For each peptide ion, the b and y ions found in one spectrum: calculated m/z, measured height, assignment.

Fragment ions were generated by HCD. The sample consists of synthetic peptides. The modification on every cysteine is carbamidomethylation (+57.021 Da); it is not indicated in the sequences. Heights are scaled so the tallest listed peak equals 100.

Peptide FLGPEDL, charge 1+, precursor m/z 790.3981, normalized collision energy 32
132.102	10.0 <y1>
247.129	7.8 <y2>
261.160	14.4 <b2>
318.181	10.0 <b3>
376.171	6.7 <y3>
415.234	2.2 <b4>
473.224	100.0 <y4>
530.246	97.8 <y5>
544.277	6.7 <b5>
643.330	12.2 <y6>
659.304	11.1 <b6>

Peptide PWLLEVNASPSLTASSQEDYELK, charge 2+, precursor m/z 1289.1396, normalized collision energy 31
260.197	5.0 <y2>
284.139	100.0 <b2>
397.223	95.0 <b3>
510.307	28.0 <b4>
552.303	20.0 <y4>
639.350	54.0 <b5>
667.330	9.0 <y5>
738.419	25.0 <b6>
923.499	17.0 <b8>
1010.531	8.0 <b9>
1011.463	7.0 <y8>
1098.495	18.0 <y9>
1169.532	10.0 <y10>
1270.580	22.0 <y11>
1383.664	5.0 <y12>
1470.696	6.0 <y13>
1567.749	61.0 <y14>
1654.781	10.0 <y15>
1839.861	8.0 <y17>

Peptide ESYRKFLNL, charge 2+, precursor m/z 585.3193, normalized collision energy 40
132.102	29.2 <y1>
217.082	16.9 <b2>
246.145	52.8 <y2>
359.229	3.4 <y3>
406.208	39.3 <b6^2>
462.751	21.4 <b7^2>
519.772	22.5 <b8^2>
536.246	54.0 <b4>
634.392	3.4 <y5>
664.341	100.0 <b5>
790.493	9.0 <y6>
811.410	86.5 <b6>
924.494	69.7 <b7>
953.557	16.9 <y7>
1038.537	20.2 <b8>

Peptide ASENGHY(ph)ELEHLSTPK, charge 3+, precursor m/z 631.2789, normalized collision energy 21
147.113	8.4 <y1>
159.076	20.5 <b2>
244.166	33.7 <y2>
341.698	54.2 <y6^2>
345.213	6.0 <y3>
402.162	20.5 <b4>
406.219	8.4 <y7^2>
432.245	22.9 <y4>
459.183	6.0 <b5>
462.761	22.9 <y8^2>
541.203	8.4 <b9^2>
545.329	36.1 <y5>
596.242	7.2 <b6>
605.724	16.9 <b10^2>
648.797	20.5 <y10^2>
674.254	59.0 <b11^2>
682.388	31.3 <y6>
717.327	36.1 <y11^2>
730.796	48.2 <b12^2>
745.837	68.6 <y12^2>
774.312	18.1 <b13^2>
802.859	100.0 <y13^2>
824.836	39.8 <b14^2>
867.380	55.4 <y14^2>
910.896	21.7 <y15^2>
968.315	19.3 <b8>
1210.441	20.5 <b10>

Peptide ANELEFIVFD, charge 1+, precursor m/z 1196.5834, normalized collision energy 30
186.087	31.0 <b2>
281.113	27.0 <y2>
315.130	100.0 <b3>
428.214	55.0 <b4>
557.257	76.0 <b5>
704.325	96.0 <b6>
817.409	39.0 <b7>

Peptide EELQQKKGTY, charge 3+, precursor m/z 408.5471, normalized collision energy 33
182.081	100.0 <y1>
259.092	4.8 <b2>
283.129	19.0 <y2>
298.674	4.8 <y5^2>
340.150	2.4 <y3>
362.703	7.1 <y6^2>
426.732	26.2 <y7^2>
468.245	50.0 <y4>
483.274	73.8 <y8^2>
521.780	4.8 <b9^2>
547.796	9.5 <y9^2>
596.340	42.8 <y5>
724.399	31.0 <y6>
852.457	4.8 <y7>

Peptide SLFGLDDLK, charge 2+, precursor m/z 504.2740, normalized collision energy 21
147.113	1.0 <y1>
201.123	54.0 <b2>
260.197	5.0 <y2>
348.192	8.0 <b3>
375.224	1.0 <y3>
404.216	43.0 <y7^2>
405.213	2.0 <b4>
460.758	3.0 <y8^2>
490.251	4.0 <y4>
603.335	5.0 <y5>
660.356	35.0 <y6>
748.351	1.0 <b7>
807.425	100.0 <y7>

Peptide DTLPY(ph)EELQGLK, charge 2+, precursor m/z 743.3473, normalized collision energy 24
147.113	2.0 <y1>
217.082	4.0 <b2>
317.218	1.0 <y3>
330.166	1.0 <b3>
578.768	100.0 <y9^2>
635.310	19.0 <y10^2>
1059.476	2.0 <y8>
1156.529	25.0 <y9>

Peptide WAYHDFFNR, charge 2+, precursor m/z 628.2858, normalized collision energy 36
175.119	23.0 <y1>
258.124	37.0 <b2>
289.162	5.0 <y2>
418.196	80.0 <y6^2>
421.187	2.0 <b3>
436.230	14.0 <y3>
499.728	12.0 <y7^2>
535.246	12.0 <y8^2>
558.246	1.0 <b4>
583.299	87.0 <y4>
673.273	1.0 <b5>
698.326	100.0 <y5>
835.385	54.0 <y6>
998.448	33.0 <y7>
1069.485	18.0 <y8>